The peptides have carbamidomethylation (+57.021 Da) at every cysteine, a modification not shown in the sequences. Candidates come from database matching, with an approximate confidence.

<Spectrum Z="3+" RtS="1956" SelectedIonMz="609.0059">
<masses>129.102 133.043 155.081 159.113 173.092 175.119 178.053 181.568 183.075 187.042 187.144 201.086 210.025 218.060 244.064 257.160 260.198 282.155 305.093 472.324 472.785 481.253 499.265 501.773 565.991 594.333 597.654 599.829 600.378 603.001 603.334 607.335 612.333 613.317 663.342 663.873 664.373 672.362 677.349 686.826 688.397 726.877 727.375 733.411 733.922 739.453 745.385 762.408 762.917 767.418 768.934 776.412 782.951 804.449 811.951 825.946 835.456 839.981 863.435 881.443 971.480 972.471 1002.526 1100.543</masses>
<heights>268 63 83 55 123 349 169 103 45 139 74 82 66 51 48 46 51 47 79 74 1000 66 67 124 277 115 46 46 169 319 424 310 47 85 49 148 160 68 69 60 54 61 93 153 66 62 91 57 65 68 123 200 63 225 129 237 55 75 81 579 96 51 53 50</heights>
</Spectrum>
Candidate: EAAARLPGDSTRQVVVR
Match probability: 99%
Modifications: none | Monoisotopic mass: 1823.9966 Da | Precursor mass error: -0.4 ppm | Matched intensity: 71% | Neutral mass: 1823.996 Da | Specificity: one end was not made by the enzyme | Residues the ladder does not order: A3-R5, P7-D9, S10-R12
Annotated peaks: 472.785 (y(8) 2+), 881.443 (b(9)), 603.334 (precursor-NH3 3+), 175.119 (y(1)), 603.001 (precursor-H2O 3+), 607.335 (y(11) 2+), 565.991 (y(16) 3+), 825.946 (b(16) 2+), 804.449 (y(15)-NH3 2+), 776.412 (b(15) 2+), 600.378 (y(5)), 664.373 (y(12) 2+ isotope), 733.411 (y(13)-NH3 2+), 663.873 (y(12) 2+), 768.934 (y(14)-NH3 2+), 173.092 (a(2)), 594.333 (b(6)-H2O), 727.375 (b(14) 2+ isotope), 613.317 (b(12) 2+), 155.081 (int PG), 201.086 (b(2)), 863.435 (b(9)-H2O), 839.981 (y(16)-NH3 2+), 472.324 (y(4)), 677.349 (b(13) 2+), 767.418 (b(15)-H2O 2+), 499.265 (b(5)), 481.253 (b(5)-H2O), 739.453 (y(6)-NH3), 726.877 (b(14) 2+), 257.160 (y(2)-NH3), 183.075 (b(2)-H2O)

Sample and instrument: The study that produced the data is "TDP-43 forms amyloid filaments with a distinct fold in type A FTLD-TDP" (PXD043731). The biological source of the sample is Homo sapiens. Proteins were proteolysed with chymotrypsin. The fragmentation method was HCD, and the measurements were made on Orbitrap Eclipse.